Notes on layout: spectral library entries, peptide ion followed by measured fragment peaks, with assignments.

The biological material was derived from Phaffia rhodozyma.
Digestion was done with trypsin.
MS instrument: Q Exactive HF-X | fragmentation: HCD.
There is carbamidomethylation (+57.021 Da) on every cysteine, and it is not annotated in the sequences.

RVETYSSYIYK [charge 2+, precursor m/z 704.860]
110.072: 4.3; 120.081: 4.0
129.102: 41.4 [y1-H2O]; 130.086: 26.1 [y1-NH3]
136.076: 100.0 [immonium Y]; 143.118: 4.7
147.113: 48.0 [y1]; 171.113: 4.0
173.092: 3.3; 175.119: 5.8
209.103: 7.9; 215.139: 5.3
226.154: 2.9; 244.166: 4.7
247.144: 3.0; 248.070: 3.1
249.160: 5.5 [internal-YI-CO]; 256.129: 3.2
257.447: 3.2; 277.154: 4.0 [internal-YI]
292.166: 12.0 [y2-H2O]; 293.150: 3.6 [y2-NH3]
310.176: 87.2 [y2]; 342.762: 2.9
347.138: 4.1; 385.219: 5.2 [b3]
394.191: 5.4; 403.195: 6.9 [b7-H2O²⁺]
423.260: 10.7 [y3]; 429.243: 2.8
478.744: 3.2; 484.728: 4.9 [b8-H2O²⁺]
553.321: 4.6; 579.013: 2.9
579.183: 3.0; 586.328: 3.0 [y4]
649.330: 4.0 [b5]; 663.285: 8.0
664.288: 8.9; 696.347: 12.1 [parent-NH3²⁺]
713.357: 2.9; 715.179: 3.2
736.360: 3.7 [b6]; 776.374: 7.4
777.376: 10.7; 798.447: 3.9
805.383: 17.8 [b7-H2O]; 823.394: 28.0 [b7]
889.456: 8.6; 890.458: 16.4
958.463: 14.9 [a8]; 969.435: 3.1 [b8-NH3]
986.458: 68.0 [b8]; 989.526: 4.7
1071.546: 40.6 [a9]; 1099.542: 61.9 [b9]
1115.583: 3.3; 1178.411: 3.4
1181.180: 3.1; 1202.611: 6.6
1234.608: 11.2 [y10-H2O]; 1236.592: 4.4
1262.605: 20.0 [b10]; 1280.622: 2.9
Match confidence: confident, 99%

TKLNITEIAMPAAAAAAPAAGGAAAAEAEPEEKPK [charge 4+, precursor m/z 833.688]
129.102: 9.3 [y1-H2O]; 141.102: 8.0 [internal-PA-CO]
169.097: 21.9 [internal-PA]; 200.140: 4.1
214.118: 10.5 [internal-AAA]; 231.097: 4.4 [internal-TE]
240.134: 31.1 [internal-PAA]; 244.165: 13.7 [y2]
274.187: 5.9; 283.176: 4.2
285.155: 6.2 [internal-AAAA]; 311.171: 18.9 [internal-PAAA]
355.070: 5.1; 356.192: 4.8
372.260: 7.4 [y3]; 382.208: 12.2 [internal-PAAAA]
415.218: 5.0 [internal-TEIA]; 425.213: 8.8 [internal-PAAGGA]
442.249: 15.4; 453.245: 13.8 [internal-PAAAAA]
484.239: 5.4 [internal-PEEK]; 496.252: 11.6
501.303: 4.1 [y4]; 524.283: 10.5
565.285: 7.0 [y18³⁺]; 567.288: 11.7
570.361: 4.6 [b5]; 638.324: 9.4
642.351: 5.5 [b12²⁺]; 647.874: 4.7
656.851: 4.5; 677.873: 7.8 [b13²⁺]
709.360: 4.5; 711.404: 4.7
713.389: 5.7 [b14²⁺]; 727.399: 25.6 [y6]
727.858: 5.0 [y15²⁺]; 763.376: 9.7 [y16²⁺]
767.370: 4.4; 798.894: 4.1 [y17²⁺]
800.452: 6.7 [b7]; 838.410: 5.8 [y18-H2O²⁺]
847.422: 100.0 [y18²⁺]; 856.439: 5.4 [y7]
882.942: 23.3 [y19²⁺]; 913.536: 6.5 [b8]
918.460: 18.7 [y20²⁺]; 927.477: 11.6 [y8]
944.384: 4.4; 953.978: 13.9 [y21²⁺]
967.444: 5.1; 984.572: 14.9 [b9]
989.498: 7.9 [y22²⁺]; 1025.517: 4.1
1056.516: 10.2 [y9]; 1109.063: 6.0 [y25²⁺]
1115.613: 20.4 [b10]; 1127.554: 14.8 [y10]
1198.593: 12.7 [y11]; 1269.633: 10.5 [y12]
1397.690: 4.1 [y14]; 1454.714: 10.3 [y15]
1616.809: 4.1; 1693.831: 6.1 [y18]
Match confidence: confident, 99%

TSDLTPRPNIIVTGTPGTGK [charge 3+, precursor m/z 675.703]
116.071: 4.2; 120.081: 8.9
129.102: 6.0 [y1-H2O]; 143.082: 8.1
157.097: 11.1; 161.092: 18.4 [a2]
171.076: 20.6 [b2-H2O]; 175.119: 6.7
183.149: 5.1; 185.092: 11.9
185.165: 4.5; 189.087: 20.2 [b2]
199.180: 4.6; 200.138: 4.1
201.123: 9.7 [internal-VT]; 204.134: 5.6 [y2]
211.144: 5.8; 237.087: 4.1
260.124: 100.0 [internal-TGT]; 280.165: 4.2
284.160: 5.9; 286.103: 16.1 [b3-H2O]
298.176: 11.5; 304.113: 23.0 [b3]
305.182: 4.6 [y3]; 341.145: 4.9
373.208: 11.1; 389.202: 4.9 [a4]
417.197: 4.6 [b4]; 423.235: 4.3
441.245: 6.7 [y5-H2O]; 459.256: 41.1 [y5]
482.222: 4.0; 483.256: 10.1
489.242: 7.9; 492.245: 4.9
577.263: 12.2; 578.336: 4.9
584.316: 11.9; 617.324: 14.9 [y7]
622.741: 5.2; 631.745: 7.2
648.297: 4.2; 649.299: 4.8
653.759: 5.7; 689.322: 4.3
690.329: 4.3; 700.356: 5.6 [y8-H2O]
718.373: 23.7 [y8]; 720.337: 6.1
731.377: 7.5; 745.424: 5.4 [y15-H2O²⁺]
754.433: 31.4 [y15²⁺]; 802.414: 5.3
804.954: 20.4 [y16²⁺]; 817.442: 21.1 [y9]
861.499: 11.3 [y17²⁺]; 919.011: 14.1 [y18²⁺]
982.493: 4.1 [b9]; 1045.501: 12.6
1067.579: 4.3 [a10]; 1095.578: 17.9 [b10]
1208.658: 5.7 [b11]; 1603.234: 5.1
Match confidence: confident, 99%

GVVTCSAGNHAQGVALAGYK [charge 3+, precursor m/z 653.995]
110.071: 18.0 [immonium H]; 113.071: 10.4
119.082: 12.7; 120.081: 12.3
128.107: 6.7; 129.102: 100.0 [a2]
130.086: 9.0 [y1-NH3]; 133.043: 8.5 [immonium C(cam)]
136.076: 17.2 [immonium Y]; 147.113: 24.3 [y1]
157.097: 63.1 [b2]; 173.128: 25.9 [internal-VT-CO]
175.119: 7.9; 201.123: 37.7 [internal-VT]
211.144: 19.8; 218.150: 6.0
256.165: 30.0 [b3]; 262.085: 15.8 [internal-TC]
266.125: 8.2; 310.176: 11.8 [y2]
357.213: 14.0 [b4]; 367.197: 31.6 [y3]
438.235: 23.8 [y4]; 535.593: 8.7
551.318: 8.4 [y5]; 553.319: 14.5
554.802: 8.4; 557.803: 14.1 [y11²⁺]
577.465: 6.6; 622.357: 18.3 [y6]
642.337: 10.0; 643.334: 14.7 [y13²⁺]
678.853: 26.1 [y14²⁺]; 713.364: 6.7 [y15-H2O²⁺]
713.862: 9.9 [y15-NH3²⁺]; 722.370: 67.6 [y15²⁺]
778.445: 21.7 [y8]; 783.937: 7.2
793.377: 6.8 [y16-H2O²⁺]; 793.875: 13.9 [y16-NH3²⁺]
802.385: 44.6 [y16²⁺]; 802.887: 48.9 [y16²⁺+i]
843.900: 7.8 [y17-H2O²⁺]; 844.402: 13.1 [y17-NH3²⁺]
847.470: 10.8; 847.967: 21.3
852.908: 69.5 [y17²⁺]; 889.477: 6.9 [y9-NH3]
893.428: 6.7; 901.989: 5.8
902.349: 6.2; 902.442: 17.7 [y18²⁺]
902.716: 5.9; 906.503: 17.8 [y9]
911.997: 6.3; 924.893: 7.1
961.532: 10.1; 977.539: 22.4 [y10]
1083.462: 5.9; 1108.594: 5.9
1114.597: 7.5 [y11]; 1115.599: 7.9 [y11+i]
1181.188: 6.1; 1603.498: 6.7
Match confidence: confident, 99%

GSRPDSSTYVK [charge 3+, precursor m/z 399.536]
110.072: 47.6; 112.087: 10.9 [immonium R-NH3]
115.087: 13.2; 116.071: 15.0
117.066: 18.9 [a2]; 120.081: 25.3
127.087: 53.7; 129.102: 72.4 [y1-H2O]
130.086: 41.2 [y1-NH3]; 133.061: 35.5
136.076: 54.0 [immonium Y]; 145.061: 16.5 [b2]
147.113: 78.9 [y1]; 155.081: 80.8
169.134: 100.0; 171.076: 20.5
175.119: 26.5; 190.082: 10.7
213.087: 21.2; 219.149: 13.0
227.113: 11.2; 235.144: 21.0
237.123: 24.2; 242.113: 84.8
246.181: 59.3 [y2]; 248.119: 10.3 [b5-H2O²⁺]
251.150: 12.8; 263.139: 15.2
265.118: 33.4; 268.129: 18.2
277.163: 15.0; 281.155: 10.8
286.103: 12.2; 290.125: 12.1
301.162: 44.5 [b3]; 303.130: 68.5
308.135: 16.1; 313.187: 85.1
325.150: 20.4; 334.139: 12.9
341.181: 25.6; 342.711: 10.1
357.170: 20.2; 369.189: 16.1 [internal-RPD]
380.193: 10.1; 382.188: 12.0
409.244: 51.4 [y3]; 430.230: 11.4
440.177: 17.8; 456.219: 19.7 [internal-SRPD]
457.203: 88.4; 508.761: 10.4
510.292: 48.9 [y4]; 513.242: 76.4 [b5]
526.772: 11.0 [y9²⁺]; 544.277: 19.2
547.320: 17.3; 552.203: 20.5
552.278: 14.6; 570.289: 11.0 [y10²⁺]
582.261: 22.2 [b6-H2O]; 597.323: 27.3 [y5]
600.273: 29.3 [b6]; 669.294: 17.5 [b7-H2O]
Match confidence: confident, 99%

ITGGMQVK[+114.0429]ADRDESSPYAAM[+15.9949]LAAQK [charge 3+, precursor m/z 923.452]
119.448: 11.9; 120.081: 14.4
129.102: 12.4 [y1-H2O]; 147.113: 13.9 [y1]
178.385: 12.3; 187.144: 35.3 [a2]
200.018: 13.2; 200.400: 16.4
215.139: 32.4 [b2]; 256.855: 12.9
276.134: 23.8; 294.909: 12.0
294.969: 13.9; 294.987: 12.3
346.208: 20.6 [y3]; 384.223: 12.1 [internal-LAAQ]
400.848: 13.4; 417.245: 12.9 [y4]
477.250: 14.2; 540.282: 35.8 [y10²⁺]
577.189: 13.7; 577.397: 11.9
577.640: 13.3; 579.170: 12.5
687.349: 11.7 [b7]; 712.732: 12.4
726.870: 13.6; 735.880: 100.0
748.402: 12.1 [y7]; 786.405: 45.1
819.437: 16.9 [y8]; 886.090: 13.4
901.868: 15.9; 902.106: 13.3
902.766: 13.1; 904.563: 13.0
906.440: 12.9; 914.957: 12.8
920.426: 18.0 [y17²⁺]; 920.930: 22.7 [y17²⁺+i]
1009.995: 12.6; 1041.493: 24.1 [y18²⁺]
1079.552: 25.2 [y10]; 1091.026: 21.3 [y19²⁺]
1155.068: 11.6 [y20²⁺]; 1155.560: 22.4 [y20²⁺+i]
1178.139: 11.8; 1178.342: 13.2
1181.680: 14.0; 1181.963: 13.3
1245.603: 13.2 [y23-CH4SO²⁺]; 1246.107: 31.8 [y23-CH4SO²⁺+i]
1277.603: 19.2 [y23²⁺]; 1278.112: 33.8 [y23²⁺+i]
1328.128: 13.2 [y24²⁺]; 1470.752: 35.4
1571.792: 14.8; 1603.469: 19.0
1606.255: 12.9; 1608.774: 13.2
2308.241: 12.8; 2308.963: 14.9
2316.074: 12.6; 2317.433: 12.4
Match confidence: confident, 99%